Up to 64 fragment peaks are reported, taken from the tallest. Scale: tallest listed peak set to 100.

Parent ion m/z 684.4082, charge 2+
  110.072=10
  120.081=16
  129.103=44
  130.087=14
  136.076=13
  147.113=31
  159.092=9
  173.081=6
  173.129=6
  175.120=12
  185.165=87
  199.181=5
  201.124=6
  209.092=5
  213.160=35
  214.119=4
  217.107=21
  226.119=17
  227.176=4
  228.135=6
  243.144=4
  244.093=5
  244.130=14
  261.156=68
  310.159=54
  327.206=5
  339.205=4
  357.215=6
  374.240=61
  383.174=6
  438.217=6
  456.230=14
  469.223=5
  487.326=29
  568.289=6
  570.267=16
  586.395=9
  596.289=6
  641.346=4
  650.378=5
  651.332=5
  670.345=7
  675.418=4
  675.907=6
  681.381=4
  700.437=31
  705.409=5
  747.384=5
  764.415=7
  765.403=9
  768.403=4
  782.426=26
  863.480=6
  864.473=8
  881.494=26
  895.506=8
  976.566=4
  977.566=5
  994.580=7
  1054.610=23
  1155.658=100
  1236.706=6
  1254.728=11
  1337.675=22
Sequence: LVTK[+226.0776]NVILNK 90%
Mods: biotinylation on K4
Monoisotopic mass: 1366.8006 Da
Precursor mass error: +0.9 ppm
Intensity explained: 73%
Cleavages seen: 9 of 9
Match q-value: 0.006
Precursor neutral mass: 1366.802 Da
Ions assigned:
y8 1155.658
a2 185.165
y2 261.156
y3 374.240
y1-H2O 129.103
b2 213.160
y1 147.113
y6 700.437
y4 487.326
b6 881.494
b5 782.426
y7 1054.610
y2-NH3 244.130
y1-NH3 130.087
internal TK[+226.0776] 456.230
y9 1254.728
b5-NH3 765.403
y5 586.395
b6-NH3 864.473
b5-H2O 764.415
b7 994.580
internal TK[+226.0776]-H2O 438.217
internal VT 201.124
y3-NH3 357.215
internal LN 228.135
b6-H2O 863.480
y9-H2O 1236.706
internal K[+226.0776]NV 568.289
internal VT-CO 173.129
internal K[+226.0776]N 469.223
internal IL-CO 199.181
internal NVI 327.206
b7-H2O M+1 977.566
internal IL 227.176
y2-H2O 243.144
internal K[+226.0776]NVI 681.381
internal NV 214.119
b7-H2O 976.566

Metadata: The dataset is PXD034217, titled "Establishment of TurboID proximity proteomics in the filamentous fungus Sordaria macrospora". The specimen is from Sordaria macrospora. Sample details: material: mycelium; medium: Sordaria Westergaard's medium with 50 nM biotin and 40 mg/L arginine; time: 4 days growth; treatment: biotin boost 10 µM, 30 min; extract: biotin affinity purification (Strep-Tactin). Protease for the digest: trypsin. Mass spectrometer used: Q Exactive HF. These are deconvoluted peaks, so an ion of higher charge, the precursor included, can appear at its 1+ m/z.